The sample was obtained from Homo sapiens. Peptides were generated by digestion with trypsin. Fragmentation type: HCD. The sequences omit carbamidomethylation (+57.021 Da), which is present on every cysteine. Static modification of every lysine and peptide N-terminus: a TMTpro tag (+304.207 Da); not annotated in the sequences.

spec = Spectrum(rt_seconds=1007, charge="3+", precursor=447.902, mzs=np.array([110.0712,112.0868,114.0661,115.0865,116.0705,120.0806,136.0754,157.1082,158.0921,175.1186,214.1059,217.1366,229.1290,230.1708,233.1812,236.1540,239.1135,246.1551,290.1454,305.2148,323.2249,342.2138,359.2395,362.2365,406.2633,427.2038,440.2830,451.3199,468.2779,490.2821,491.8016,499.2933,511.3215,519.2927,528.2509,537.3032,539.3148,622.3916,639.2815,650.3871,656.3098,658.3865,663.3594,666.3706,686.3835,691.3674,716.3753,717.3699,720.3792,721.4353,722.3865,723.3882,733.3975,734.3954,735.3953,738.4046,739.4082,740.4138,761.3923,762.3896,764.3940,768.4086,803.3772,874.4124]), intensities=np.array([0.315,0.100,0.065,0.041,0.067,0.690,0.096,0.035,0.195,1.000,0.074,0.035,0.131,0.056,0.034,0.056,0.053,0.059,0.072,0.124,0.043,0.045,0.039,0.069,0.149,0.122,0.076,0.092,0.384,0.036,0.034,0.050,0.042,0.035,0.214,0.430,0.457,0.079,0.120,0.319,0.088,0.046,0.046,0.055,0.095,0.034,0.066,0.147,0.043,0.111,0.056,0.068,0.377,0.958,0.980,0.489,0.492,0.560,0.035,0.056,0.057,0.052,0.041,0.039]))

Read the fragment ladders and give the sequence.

Precursor (3+) at m/z 447.902: neutral mass 1340.684 Da.

y series, C-terminal residue first, counted from water plus a proton (19.018):
y1 175.1186: +156.1008 = R
y2 290.1454: +115.0268 = D
y3 427.2038: +137.0584 = H
y4 528.2509: +101.0471 = T
y5 656.3098: +128.0589 = Q
y6 803.3772: +147.0674 = F
y7 874.4124: +71.0352 = A
Final y -> MH+: 467.28 = Y with the terminal +304.21

The b ladder begins at 1.007 (a proton) and is read from the N-terminus:
b1 468.2779: +467.2706 = Y with the terminal +304.21
b2 539.3148: +71.0369 = A
b3 686.3835: +147.0687 = F

The peptide matched here is YAFQTHDR; its mass is calculated as 1340.680 Da.

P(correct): 99%
Annotation: {"175.12": "y1", "290.15": "y2", "427.20": "y3", "214.11": "y3++", "528.25": "y4", "656.31": "y5", "803.38": "y6", "874.41": "y7", "468.28": "b1", "539.31": "b2", "686.38": "b3", "157.11": "y1-H2O", "158.09": "y1-NH3", "639.28": "y5-NH3", "440.28": "a1", "511.32": "a2", "658.39": "a3", "110.07": "imm H", "112.09": "imm R-NH3", "120.08": "imm F", "136.08": "imm Y", "305.21": "intact tag"}